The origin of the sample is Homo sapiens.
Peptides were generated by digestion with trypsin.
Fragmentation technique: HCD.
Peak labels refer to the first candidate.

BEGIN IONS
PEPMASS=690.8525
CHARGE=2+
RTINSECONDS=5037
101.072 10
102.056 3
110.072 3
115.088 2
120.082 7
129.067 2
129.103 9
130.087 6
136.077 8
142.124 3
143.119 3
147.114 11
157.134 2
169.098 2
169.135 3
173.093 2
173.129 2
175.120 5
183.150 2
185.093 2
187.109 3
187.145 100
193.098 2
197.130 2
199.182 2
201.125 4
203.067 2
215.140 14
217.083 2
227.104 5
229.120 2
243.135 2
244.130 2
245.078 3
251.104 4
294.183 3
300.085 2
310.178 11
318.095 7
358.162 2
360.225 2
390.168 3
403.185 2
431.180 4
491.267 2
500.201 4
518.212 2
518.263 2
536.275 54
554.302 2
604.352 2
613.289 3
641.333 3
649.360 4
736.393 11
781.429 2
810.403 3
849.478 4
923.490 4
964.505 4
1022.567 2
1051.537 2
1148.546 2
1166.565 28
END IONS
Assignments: 187.145 is a2; 536.275 is y4; 1166.565 is y10; 215.140 is b2; 147.114 is y1; 310.178 is y2; 736.393 is y6; 129.103 is y1-H2O; 136.077 is Y immonium; 318.095 is N[+0.9840]SD internal; 130.087 is y1-NH3; 227.104 is PE internal; 201.125 is IS internal; 431.180 is IN[+0.9840]SD internal; 964.505 is y8; 649.360 is y5; 849.478 is y7; 102.056 is E immonium; 390.168 is PEY internal; 403.185 is SDIS internal; 173.129 is IS-CO internal; 229.120 is IN[+0.9840] internal; 197.130 is b2-H2O; 1051.537 is y9; 300.085 is N[+0.9840]SD-H2O internal; 203.067 is N[+0.9840]S internal; 518.263 is y4-H2O; 1148.546 is y10-H2O
Likeliest peptide: TIN[+0.9840]SDISIPEYK
Estimated confidence: 99%
Next best: -
Mods: deamidation on N3
Chemical formula: C61H97N13O23
Theoretical neutral mass: 1379.6820 Da
Error: +6.1 ppm
Intensity explained: 75%
Protein: Mammaglobin-B (SCGB2A1, O75556)
Position in protein: 32-43
Protein's organism: Homo sapiens
Order taken from the database: T1-I2, P9-E10